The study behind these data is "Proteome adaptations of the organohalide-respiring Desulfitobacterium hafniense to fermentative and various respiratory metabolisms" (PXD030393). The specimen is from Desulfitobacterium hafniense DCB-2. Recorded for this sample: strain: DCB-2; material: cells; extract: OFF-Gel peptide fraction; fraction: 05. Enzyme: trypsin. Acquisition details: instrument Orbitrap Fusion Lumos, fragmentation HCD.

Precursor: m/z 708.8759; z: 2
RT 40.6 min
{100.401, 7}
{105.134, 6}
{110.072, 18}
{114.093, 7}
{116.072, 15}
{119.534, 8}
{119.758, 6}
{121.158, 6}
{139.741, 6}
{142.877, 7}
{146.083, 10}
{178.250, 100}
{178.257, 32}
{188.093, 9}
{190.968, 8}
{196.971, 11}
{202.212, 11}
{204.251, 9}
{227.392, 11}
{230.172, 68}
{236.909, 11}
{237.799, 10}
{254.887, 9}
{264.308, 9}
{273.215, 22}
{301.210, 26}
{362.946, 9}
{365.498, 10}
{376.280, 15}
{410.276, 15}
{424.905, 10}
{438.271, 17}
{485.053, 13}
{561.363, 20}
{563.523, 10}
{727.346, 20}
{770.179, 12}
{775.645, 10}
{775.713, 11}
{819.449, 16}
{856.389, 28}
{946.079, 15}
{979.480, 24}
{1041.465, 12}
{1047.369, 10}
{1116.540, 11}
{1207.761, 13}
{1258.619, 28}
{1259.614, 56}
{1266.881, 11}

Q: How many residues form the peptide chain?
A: The peptide has 8 residues.

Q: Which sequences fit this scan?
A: [TMT6plex]-AHC[Carbamidomethyl]EEANK[TMT6plex]
Match confidence: 0.99

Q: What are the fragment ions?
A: cleaved tag at 230.172; b5 at 856.389; b1 at 301.210; y6 at 979.480; a1 at 273.215; y3 at 561.363; b4 at 727.346; immonium H at 110.072; b2 at 438.271; y5 at 819.449; a2 at 410.276; y1 at 376.280; b7 at 1041.465; y7 at 1116.540

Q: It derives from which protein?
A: L-threonine dehydratase (ilvA, B8FYH6), residues 138 to 145.

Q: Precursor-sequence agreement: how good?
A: Theoretical m/z = 708.8689, thus error = +9.8 ppm.

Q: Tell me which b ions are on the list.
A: b1, b2, b4, b5 and b7.

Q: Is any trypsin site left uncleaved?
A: None present.